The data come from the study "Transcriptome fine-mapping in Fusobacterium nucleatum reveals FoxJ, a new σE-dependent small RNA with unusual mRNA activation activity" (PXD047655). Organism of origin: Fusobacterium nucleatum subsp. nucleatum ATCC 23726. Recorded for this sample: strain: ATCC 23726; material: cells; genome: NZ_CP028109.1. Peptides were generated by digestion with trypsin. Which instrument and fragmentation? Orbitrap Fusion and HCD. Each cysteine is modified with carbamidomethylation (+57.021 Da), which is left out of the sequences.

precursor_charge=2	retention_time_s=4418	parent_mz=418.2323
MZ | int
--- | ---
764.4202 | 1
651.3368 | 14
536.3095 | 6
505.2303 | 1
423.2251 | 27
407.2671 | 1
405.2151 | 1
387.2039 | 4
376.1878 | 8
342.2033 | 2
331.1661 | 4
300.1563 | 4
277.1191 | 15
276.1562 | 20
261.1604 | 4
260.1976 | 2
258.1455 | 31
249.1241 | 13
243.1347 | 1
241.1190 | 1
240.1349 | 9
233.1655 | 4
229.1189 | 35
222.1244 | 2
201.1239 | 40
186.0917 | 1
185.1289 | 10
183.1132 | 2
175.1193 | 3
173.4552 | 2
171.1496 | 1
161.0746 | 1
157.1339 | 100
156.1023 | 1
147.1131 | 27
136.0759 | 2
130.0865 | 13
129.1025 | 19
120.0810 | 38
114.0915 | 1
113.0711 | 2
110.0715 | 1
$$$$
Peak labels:
m/z 120.0810: immonium F
m/z 129.1025: y1-H2O
m/z 130.0865: y1-NH3
m/z 147.1131: y1
m/z 157.1339: a2
m/z 185.1289: b2
m/z 201.1239: int. ID-CO
m/z 229.1189: int. ID
m/z 233.1655: int. IF-CO
m/z 249.1241: int. FE-CO
m/z 258.1455: y2-H2O
m/z 261.1604: int. IF
m/z 276.1562: y2
m/z 277.1191: int. FE
m/z 300.1563: b3
m/z 342.2033: int. IDI
m/z 376.1878: int. DIF
m/z 405.2151: y3-H2O
m/z 423.2251: y3
m/z 505.2303: int. DIFE
m/z 536.3095: y4
m/z 651.3368: y5
m/z 764.4202: y6
Call: AIDIFEK (very high, 99%)
Elemental formula: C39H62N8O12
Calculated mass: 834.4487 Da
Mass error: +1.6 ppm
Intensity explained: 92%
Protein: Tetratricopeptide repeat protein (HMPREF0397_1312, D5RDM7)
Residues: 198-204
Species: Fusobacterium nucleatum
Observed mass: 834.450 Da